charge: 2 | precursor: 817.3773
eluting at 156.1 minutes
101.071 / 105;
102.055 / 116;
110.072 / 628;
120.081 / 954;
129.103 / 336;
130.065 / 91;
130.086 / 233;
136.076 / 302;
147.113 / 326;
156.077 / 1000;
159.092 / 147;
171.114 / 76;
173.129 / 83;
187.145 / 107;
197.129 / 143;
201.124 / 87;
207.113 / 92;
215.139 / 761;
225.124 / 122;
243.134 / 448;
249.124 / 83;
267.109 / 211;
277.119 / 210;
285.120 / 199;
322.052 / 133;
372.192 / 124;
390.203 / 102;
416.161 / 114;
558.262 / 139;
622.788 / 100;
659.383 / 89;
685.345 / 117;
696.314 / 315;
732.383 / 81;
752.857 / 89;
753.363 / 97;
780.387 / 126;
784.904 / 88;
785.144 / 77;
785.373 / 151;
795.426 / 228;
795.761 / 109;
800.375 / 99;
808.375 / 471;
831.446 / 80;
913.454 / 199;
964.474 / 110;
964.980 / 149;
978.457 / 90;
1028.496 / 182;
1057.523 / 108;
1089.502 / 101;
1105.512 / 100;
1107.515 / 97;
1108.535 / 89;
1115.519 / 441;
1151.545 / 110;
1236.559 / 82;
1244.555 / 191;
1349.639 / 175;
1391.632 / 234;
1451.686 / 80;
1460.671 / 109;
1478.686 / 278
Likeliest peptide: ELFESDLDRIMEH (confidence 99%)
Modified residues: none
Elemental formula: C70H108N18O25S
Calculated mass: 1632.7454 Da
Bonds covered: 12 of 12
Protein: Dimethylglycine dehydrogenase, mitochondrial (DMGDH, Q9UI17)
Protein positions: 336-348
Order not fixed by the main ion series: none
Fragment assignments:
101.071 / 105 [?];
102.055 / 116 [a1];
110.072 / 628 [imm H];
120.081 / 954 [imm F];
129.103 / 336 [?];
130.065 / 91 [?];
130.086 / 233 [?];
136.076 / 302 [?];
147.113 / 326 [?];
156.077 / 1000 [y1];
159.092 / 147 [?];
171.114 / 76 [?];
173.129 / 83 [?];
187.145 / 107 [?];
197.129 / 143 [?];
201.124 / 87 [?];
207.113 / 92 [?];
215.139 / 761 [a2];
225.124 / 122 [b2-H2O];
243.134 / 448 [b2];
249.124 / 83 [internal FE-CO];
267.109 / 211 [y2-H2O];
277.119 / 210 [internal FE];
285.120 / 199 [y2];
322.052 / 133 [?];
372.192 / 124 [b3-H2O];
390.203 / 102 [b3];
416.161 / 114 [y3];
558.262 / 139 [y9++];
622.788 / 100 [y10++];
659.383 / 89 [?];
685.345 / 117 [y5];
696.314 / 315 [y11++];
732.383 / 81 [?];
752.857 / 89 [y12++];
753.363 / 97 [y12++ iso1];
780.387 / 126 [?];
784.904 / 88 [?];
785.144 / 77 [?];
785.373 / 151 [?];
795.426 / 228 [?];
795.761 / 109 [?];
800.375 / 99 [y6];
808.375 / 471 [parent-H2O++];
831.446 / 80 [?];
913.454 / 199 [y7];
964.474 / 110 [?];
964.980 / 149 [?];
978.457 / 90 [?];
1028.496 / 182 [y8];
1057.523 / 108 [?];
1089.502 / 101 [?];
1105.512 / 100 [b9];
1107.515 / 97 [?];
1108.535 / 89 [?];
1115.519 / 441 [y9];
1151.545 / 110 [?];
1236.559 / 82 [?];
1244.555 / 191 [y10];
1349.639 / 175 [b11];
1391.632 / 234 [y11];
1451.686 / 80 [?];
1460.671 / 109 [b12-H2O];
1478.686 / 278 [b12]

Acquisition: Sample from Homo sapiens. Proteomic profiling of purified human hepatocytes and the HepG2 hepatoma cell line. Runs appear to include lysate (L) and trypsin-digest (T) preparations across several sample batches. MS2 fragmentation method: HCD.